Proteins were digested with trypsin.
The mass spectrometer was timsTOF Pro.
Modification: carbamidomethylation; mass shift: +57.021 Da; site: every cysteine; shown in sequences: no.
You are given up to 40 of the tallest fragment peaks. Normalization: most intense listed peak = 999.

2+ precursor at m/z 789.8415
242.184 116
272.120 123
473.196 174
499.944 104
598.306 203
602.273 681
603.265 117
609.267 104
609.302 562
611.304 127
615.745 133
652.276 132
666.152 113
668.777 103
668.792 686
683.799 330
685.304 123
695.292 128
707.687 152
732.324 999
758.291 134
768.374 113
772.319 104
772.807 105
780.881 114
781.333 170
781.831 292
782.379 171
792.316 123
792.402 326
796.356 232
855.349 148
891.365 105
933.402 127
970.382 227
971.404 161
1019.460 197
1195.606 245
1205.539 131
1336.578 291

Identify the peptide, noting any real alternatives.
  DPYPSHSADPYMAK [confident, 99%]

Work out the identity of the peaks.
ion	m/z
b4	473.196
y11^2+	602.273
y5	609.302
b11^2+	615.745
y12^2+	683.799
y13^2+	732.324
precursor-NH3^2+	781.333
precursor-NH3^2+ 13C	781.831
b8	855.349
b9	970.382
y9	1019.460

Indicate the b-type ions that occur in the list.
b4, b8, b9 and b11.

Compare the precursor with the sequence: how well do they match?
The calculated value is m/z 789.8483, and the resulting error is -8.6 ppm.